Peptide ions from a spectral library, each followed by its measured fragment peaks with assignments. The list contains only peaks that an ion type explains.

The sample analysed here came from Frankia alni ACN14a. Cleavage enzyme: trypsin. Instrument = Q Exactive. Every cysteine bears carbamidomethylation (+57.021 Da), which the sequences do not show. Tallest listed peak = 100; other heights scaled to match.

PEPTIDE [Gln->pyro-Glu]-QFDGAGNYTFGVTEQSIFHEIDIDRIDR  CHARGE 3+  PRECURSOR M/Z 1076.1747
(231.113 : 24) [a2]
(259.108 : 30) [b2]
(280.169 : 9) [y4(2+)]
(374.135 : 22) [b3]
(394.225 : 12) [y6(2+)]
(431.156 : 100) [b4]
(451.738 : 7) [y7(2+)]
(474.198 : 12) [a5]
(484.183 : 8) [b5-H2O]
(502.193 : 50) [b5]
(508.282 : 7) [y8(2+)]
(541.205 : 7) [b6-H2O]
(541.320 : 10) [y4-H2O]
(559.215 : 19) [b6]
(559.330 : 16) [y4]
(572.801 : 12) [y9(2+)]
(641.332 : 17) [y10(2+)]
(655.246 : 7) [b7-H2O]
(673.254 : 11) [b7]
(714.866 : 23) [y11(2+)]
(769.434 : 11) [y6-H2O]
(771.411 : 7) [y12(2+)]
(787.443 : 19) [y6]
(814.925 : 13) [y13(2+)]
(818.309 : 6) [b8-H2O]
(836.321 : 47) [b8]
(870.439 : 8) [y14-NH3(2+)]
(878.951 : 16) [y14(2+)]
(919.358 : 8) [b9-H2O]
(920.348 : 11) [b9-NH3]
(943.475 : 11) [y15(2+)]
(984.993 : 6) [y16-H2O(2+)]
(985.492 : 10) [y16-NH3(2+)]
(993.999 : 66) [y16(2+)]
(1043.534 : 18) [y17(2+)]
(1063.038 : 10) [y18-H2O(2+)]
(1063.539 : 16) [y18-NH3(2+)]
(1070.508 : 7) [precursor-NH3(3+)]
(1072.045 : 91) [y18(2+)]
(1136.581 : 7) [y19-H2O(2+)]
(1137.071 : 13) [y19-NH3(2+)]
(1145.585 : 80) [y19(2+)]
(1187.105 : 13) [y20-H2O(2+)]
(1196.109 : 94) [y20(2+)]
(1268.633 : 9) [y21-H2O(2+)]
(1277.634 : 48) [y21(2+)]
(1326.145 : 7) [y22-NH3(2+)]
(1334.657 : 18) [y22(2+)]
(1354.660 : 22) [y23-NH3(2+)]
(1363.170 : 45) [y23(2+)]
(1968.973 : 6) [y16-H2O]
Posterior probability: 0.99

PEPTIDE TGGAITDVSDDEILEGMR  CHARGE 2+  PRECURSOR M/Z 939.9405
(159.077 : 8) [b2]
(175.119 : 22) [y1]
(185.129 : 4) [internal AI]
(186.089 : 5) [internal GGA]
(197.130 : 6) [internal IT-H2O]
(215.140 : 7) [internal IT]
(216.098 : 47) [b3]
(242.151 : 6) [internal GAI]
(259.140 : 24) [a4]
(269.125 : 12) [b4-H2O]
(287.135 : 83) [b4]
(299.173 : 5) [internal GGAI]
(363.181 : 24) [y3]
(372.225 : 19) [a5]
(382.210 : 8) [b5-H2O]
(400.220 : 18) [b5]
(483.259 : 4) [b6-H2O]
(492.222 : 9) [y4]
(501.270 : 5) [b6]
(598.285 : 6) [b7-H2O]
(605.312 : 14) [y5]
(616.293 : 9) [b7]
(697.360 : 5) [b8-H2O]
(715.366 : 5) [b8]
(718.397 : 10) [y6]
(847.433 : 18) [y7]
(962.459 : 20) [y8]
(1077.489 : 23) [y9]
(1164.520 : 85) [y10]
(1263.590 : 39) [y11]
(1378.619 : 47) [y12]
(1461.647 : 7) [y13-H2O]
(1479.666 : 100) [y13]
(1592.750 : 17) [y14]
Posterior probability: 0.99

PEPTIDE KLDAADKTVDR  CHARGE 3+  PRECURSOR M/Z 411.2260
(86.097 : 30) [L/I immonium]
(112.088 : 7) [R-NH3 immonium]
(115.087 : 7) [internal AA-CO]
(143.082 : 9) [internal AA]
(158.092 : 4) [y1-NH3]
(159.076 : 16) [internal DA-CO]
(173.129 : 20) [internal TV-CO]
(175.119 : 84) [y1]
(183.113 : 6) [internal TV-H2O]
(187.071 : 16) [internal DA]
(201.124 : 15) [internal TV]
(224.175 : 3) [b2-H2O]
(225.160 : 4) [b2-NH3]
(229.118 : 19) [internal LD]
(244.129 : 9) [internal DK]
(258.109 : 9) [internal DAA]
(273.119 : 11) [y2-NH3]
(290.146 : 22) [y2]
(300.155 : 14) [internal LDA]
(301.170 : 4) [y5-NH3(2+)]
(309.681 : 12) [y5(2+)]
(340.186 : 8) [b3-NH3]
(367.195 : 11) [y6(2+)]
(373.135 : 8) [internal DAAD]
(389.215 : 59) [y3]
(402.715 : 18) [y7(2+)]
(405.549 : 20) [precursor-NH3(3+)]
(428.249 : 7) [b4]
(429.228 : 9) [y8-H2O(2+)]
(438.232 : 37) [y8(2+)]
(471.295 : 3) [a5]
(472.250 : 9) [y4-H2O]
(486.737 : 12) [y9-H2O(2+)]
(490.262 : 100) [y4]
(495.746 : 54) [y9(2+)]
(499.289 : 4) [b5]
(543.284 : 17) [y10-H2O(2+)]
(552.289 : 46) [y10(2+)]
(597.291 : 9) [b6-NH3]
(614.316 : 12) [b6]
(618.359 : 22) [y5]
(715.367 : 3) [y6-H2O]
(733.386 : 22) [y6]
(804.426 : 12) [y7]
(875.456 : 11) [y8]
Posterior probability: 0.99